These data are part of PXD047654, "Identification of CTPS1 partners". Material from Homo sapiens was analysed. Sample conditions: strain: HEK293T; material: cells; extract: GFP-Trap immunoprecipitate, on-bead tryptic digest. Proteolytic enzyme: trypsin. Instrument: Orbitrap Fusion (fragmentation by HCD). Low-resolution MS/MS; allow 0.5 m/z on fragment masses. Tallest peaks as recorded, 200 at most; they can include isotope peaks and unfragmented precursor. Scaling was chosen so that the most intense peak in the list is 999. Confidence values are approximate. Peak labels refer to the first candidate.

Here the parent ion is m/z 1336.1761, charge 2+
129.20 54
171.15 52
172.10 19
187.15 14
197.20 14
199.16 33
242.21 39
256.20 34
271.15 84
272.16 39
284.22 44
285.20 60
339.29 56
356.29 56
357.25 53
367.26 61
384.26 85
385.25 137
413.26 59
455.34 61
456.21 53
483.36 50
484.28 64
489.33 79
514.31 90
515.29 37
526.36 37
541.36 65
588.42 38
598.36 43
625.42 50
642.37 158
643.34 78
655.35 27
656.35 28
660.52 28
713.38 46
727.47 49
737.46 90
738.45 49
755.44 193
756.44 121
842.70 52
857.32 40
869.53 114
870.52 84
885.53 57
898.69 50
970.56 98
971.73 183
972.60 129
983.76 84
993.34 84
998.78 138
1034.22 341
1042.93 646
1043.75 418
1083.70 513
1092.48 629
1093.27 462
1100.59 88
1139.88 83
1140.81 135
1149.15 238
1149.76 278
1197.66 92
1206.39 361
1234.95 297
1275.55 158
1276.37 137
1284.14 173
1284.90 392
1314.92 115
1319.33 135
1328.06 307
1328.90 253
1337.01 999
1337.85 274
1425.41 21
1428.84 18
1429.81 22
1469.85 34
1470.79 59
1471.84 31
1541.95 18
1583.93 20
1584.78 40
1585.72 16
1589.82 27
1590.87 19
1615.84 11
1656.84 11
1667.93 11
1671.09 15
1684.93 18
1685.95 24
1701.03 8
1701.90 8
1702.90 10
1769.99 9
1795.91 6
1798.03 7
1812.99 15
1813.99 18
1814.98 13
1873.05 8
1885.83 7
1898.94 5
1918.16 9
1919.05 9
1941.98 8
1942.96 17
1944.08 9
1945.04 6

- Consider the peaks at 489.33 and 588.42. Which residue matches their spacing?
  A residue mass of 99.07, that of valine (V), matches the observed gap of 99.09.

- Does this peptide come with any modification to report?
  No.

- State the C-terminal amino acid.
  Serine [S].

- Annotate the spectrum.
  489.33,y(5)
588.42,y(6) +V
199.16,b(2) +TP
256.20,b(3) +G
385.25,b(4) +E
514.31,b(5) +E
642.37,b(6) +K
755.44,b(7) +I
869.53,b(8) +N
970.56,b(9) +T
1083.70,b(10) +L
1469.85,b(13) +KEE
1583.93,b(14) +N
1812.99,b(16) +TQ
1941.98,b(17) +E
971.73,b(17)++
1042.93,b(19)++ +AA
1092.48,b(20)++ +V
187.15,y(2)-H2O
713.38,y(8)-NH3
367.26,b(4)-H2O
625.42,b(6)-NH3
737.46,b(7)-H2O
1795.91,b(16)-NH3
171.15,a(2)
727.47,a(7)
1328.06,precursor-NH3++
515.29,b(5) M+1
643.34,b(6) M+1
756.44,b(7) M+1
1813.99,b(16) M+1

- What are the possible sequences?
  TPGEEKINTLKEENTQEAAVLNGVS
Match confidence: 95%

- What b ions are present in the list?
  b2, b3, b4, b5, b6, b7, b8, b9, b10, b13, b14, b16, b17, b19 and b20.

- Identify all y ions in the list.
  y5 and y6.

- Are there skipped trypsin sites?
  2 missed, following K6 and K11.